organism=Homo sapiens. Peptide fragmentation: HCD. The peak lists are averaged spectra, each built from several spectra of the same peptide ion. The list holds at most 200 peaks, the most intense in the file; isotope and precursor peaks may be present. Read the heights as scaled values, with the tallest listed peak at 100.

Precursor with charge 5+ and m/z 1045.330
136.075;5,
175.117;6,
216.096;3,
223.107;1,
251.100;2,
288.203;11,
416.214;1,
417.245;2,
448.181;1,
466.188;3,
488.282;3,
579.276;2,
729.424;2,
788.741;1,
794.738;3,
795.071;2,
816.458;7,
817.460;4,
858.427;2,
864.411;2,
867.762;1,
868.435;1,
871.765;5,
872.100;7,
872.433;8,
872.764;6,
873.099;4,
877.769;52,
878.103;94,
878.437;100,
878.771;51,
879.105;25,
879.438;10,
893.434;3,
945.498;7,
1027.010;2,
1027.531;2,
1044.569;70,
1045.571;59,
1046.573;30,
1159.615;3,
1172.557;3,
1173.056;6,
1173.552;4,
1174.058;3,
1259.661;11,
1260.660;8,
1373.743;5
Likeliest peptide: IELQAQHNLRDSLENTLTESEAHYSSQLSQVQSLITNVESQLAEIR
Confidence: low, 60%
Close rivals: none of these - low, 40%
Matched peaks: {"136.075": "Imm-Y", "175.117": "y1", "288.203": "y2", "416.214": "int SSQL", "417.245": "y3", "466.188": "int YSSQ", "488.282": "y4", "729.424": "y6", "816.458": "y7", "817.460": "y7 M+1", "945.498": "y8", "1027.531": "y9-NH3", "1259.661": "y11", "1260.660": "y11 M+1"}